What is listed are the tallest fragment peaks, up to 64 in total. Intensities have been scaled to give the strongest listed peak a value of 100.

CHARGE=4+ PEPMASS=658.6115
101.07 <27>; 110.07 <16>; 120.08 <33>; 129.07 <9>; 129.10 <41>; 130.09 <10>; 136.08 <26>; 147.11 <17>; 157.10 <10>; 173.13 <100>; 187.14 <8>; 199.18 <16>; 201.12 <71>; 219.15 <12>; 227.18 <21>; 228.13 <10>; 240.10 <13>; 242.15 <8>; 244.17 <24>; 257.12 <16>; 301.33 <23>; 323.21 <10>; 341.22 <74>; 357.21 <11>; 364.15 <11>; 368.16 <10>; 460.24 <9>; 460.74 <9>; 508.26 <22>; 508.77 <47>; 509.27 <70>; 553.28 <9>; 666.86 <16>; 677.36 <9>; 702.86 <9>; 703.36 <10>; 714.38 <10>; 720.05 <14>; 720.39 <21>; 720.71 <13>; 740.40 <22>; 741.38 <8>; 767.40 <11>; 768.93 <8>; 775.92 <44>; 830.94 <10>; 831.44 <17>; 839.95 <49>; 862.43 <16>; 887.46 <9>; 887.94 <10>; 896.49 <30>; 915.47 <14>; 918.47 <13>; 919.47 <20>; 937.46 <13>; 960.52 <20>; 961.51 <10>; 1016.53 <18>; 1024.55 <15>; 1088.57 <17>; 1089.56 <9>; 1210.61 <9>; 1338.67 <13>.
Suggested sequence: SLVGVQQQLQAFNTYRTVEKPPK
Probability: 0.99
Mods: none
Calculated monoisotopic mass: 2630.4180 Da
Precursor mass error: -0.4 ppm
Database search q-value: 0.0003
Species: Mus musculus
Neutral mass: 2630.417 Da
Peptide ends: one end was not made by the enzyme
Marked peaks: 147.11 is y1 | 244.17 is y2 | 341.22 is y3 | 666.86 is y11 2+ | 740.40 is y12 2+ | 775.92 is y13 2+ | 839.95 is y14 2+ | 896.49 is y15 2+ | 960.52 is y16 2+ | 1024.55 is y17 2+ | 1088.57 is y18 2+ | 201.12 is b2 | 357.21 is b4 | 129.10 is y1-H2O | 130.09 is y1-NH3 | 323.21 is y3-H2O | 767.40 is y13-NH3 2+ | 830.94 is y14-H2O 2+ | 831.44 is y14-NH3 2+ | 173.13 is a2 | 157.10 is internal VG | 228.13 is internal VQ | 242.15 is internal QL | 257.12 is internal QQ | 101.07 is Q immonium | 120.08 is F immonium | 136.08 is Y immonium

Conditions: Sampled organism(s): Mus musculus. Sample details: strain: C57BL/10J; extract: SDS lysate, MED FASP LysC and trypsin digest. The protease used was trypsin. The measurements used Q Exactive HF as the mass spectrometer and HCD for fragmentation.